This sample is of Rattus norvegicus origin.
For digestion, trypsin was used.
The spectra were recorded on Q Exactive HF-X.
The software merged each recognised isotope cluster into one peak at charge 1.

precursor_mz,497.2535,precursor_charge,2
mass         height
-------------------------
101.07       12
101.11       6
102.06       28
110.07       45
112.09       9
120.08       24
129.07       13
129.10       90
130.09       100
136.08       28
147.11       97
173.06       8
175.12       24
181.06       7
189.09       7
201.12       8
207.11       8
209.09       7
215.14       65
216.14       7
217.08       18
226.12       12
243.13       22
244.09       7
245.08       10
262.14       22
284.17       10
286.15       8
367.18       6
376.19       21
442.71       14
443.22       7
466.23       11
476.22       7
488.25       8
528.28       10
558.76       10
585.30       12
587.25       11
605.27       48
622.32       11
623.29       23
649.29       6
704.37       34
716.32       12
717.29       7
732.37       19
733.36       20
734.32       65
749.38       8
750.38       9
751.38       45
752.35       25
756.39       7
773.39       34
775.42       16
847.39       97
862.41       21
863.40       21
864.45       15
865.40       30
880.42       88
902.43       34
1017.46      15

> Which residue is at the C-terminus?
K (lysine).

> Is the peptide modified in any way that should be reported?
None to report.

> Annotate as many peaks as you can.
147.11 = y1+, 262.14 = y2+, 466.23 = y4+, 622.32 = y5+, 751.38 = y6+, 376.19 = y6++, 880.42 = y7+, 243.13 = b2+, 528.28 = b4+, 585.30 = b5+, 732.37 = b6+, 847.39 = b7+, 129.10 = y1-H2O+, 130.09 = y1-NH3+, 733.36 = y6-H2O+, 367.18 = y6-H2O++, 862.41 = y7-H2O+, 863.40 = y7-NH3+, 215.14 = a2+, 704.37 = a6+, 488.25 = precursor-H2O++, 286.15 = ER internal, 476.22 = RGFD internal, 101.11 = imm. K, 102.06 = imm. E, 112.09 = imm. R-NH3, 120.08 = imm. F

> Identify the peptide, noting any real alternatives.
LEERGFDK (prob. 99%)

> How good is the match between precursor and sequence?
m/z calculated: 497.2536. Resulting error: -0.3 ppm.

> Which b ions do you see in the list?
b2, b4, b5, b6 and b7.